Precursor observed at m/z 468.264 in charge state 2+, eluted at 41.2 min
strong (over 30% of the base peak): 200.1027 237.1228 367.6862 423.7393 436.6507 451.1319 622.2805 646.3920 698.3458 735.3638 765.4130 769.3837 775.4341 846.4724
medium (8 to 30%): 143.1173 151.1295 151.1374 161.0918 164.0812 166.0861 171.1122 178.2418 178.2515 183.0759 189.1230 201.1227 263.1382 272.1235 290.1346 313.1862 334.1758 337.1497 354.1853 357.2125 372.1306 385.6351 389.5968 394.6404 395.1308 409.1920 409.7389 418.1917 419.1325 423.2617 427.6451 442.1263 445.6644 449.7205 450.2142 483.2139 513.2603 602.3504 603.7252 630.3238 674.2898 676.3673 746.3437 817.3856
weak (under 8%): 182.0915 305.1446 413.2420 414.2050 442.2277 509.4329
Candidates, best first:
  GLYKALEAA: confident, 99%
Chemical formula: C43H70N10O13
Calculated monoisotopic mass: 934.5124 Da
Backbone bonds with an ion: 5 of 8
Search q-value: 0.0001
Protein match: TGF-beta-activated kinase 1 and MAP3K7-binding protein 1 (TAB1, Q15750)
Stretches of unproven order: G1-L2, K4-L6
Fragment annotation: 143.1173 a2, 161.0918 y2, 171.1122 b2, 272.1235 y3-H2O, 290.1346 y3, 334.1758 b3, 423.7393 b8++, 602.3504 y6, 646.3920 b6, 765.4130 y7, 775.4341 b7, 846.4724 b8

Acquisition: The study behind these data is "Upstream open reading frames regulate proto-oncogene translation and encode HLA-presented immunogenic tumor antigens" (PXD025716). Sample species: Homo sapiens. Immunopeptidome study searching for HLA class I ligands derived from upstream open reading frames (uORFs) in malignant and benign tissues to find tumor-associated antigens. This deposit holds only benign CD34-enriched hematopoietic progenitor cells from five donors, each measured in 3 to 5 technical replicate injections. Recorded for this sample: material: CD34-enriched hematopoietic progenitor cells from mobilized blood; clinical group: benign (no hematological malignancy); extract: HLA class I peptides (W6/32 immunoaffinity); method: nano-LC-MS/MS, Orbitrap Fusion Lumos, CID, positive. No protease digestion was performed before the peptides were measured. Fragmentation method: CID.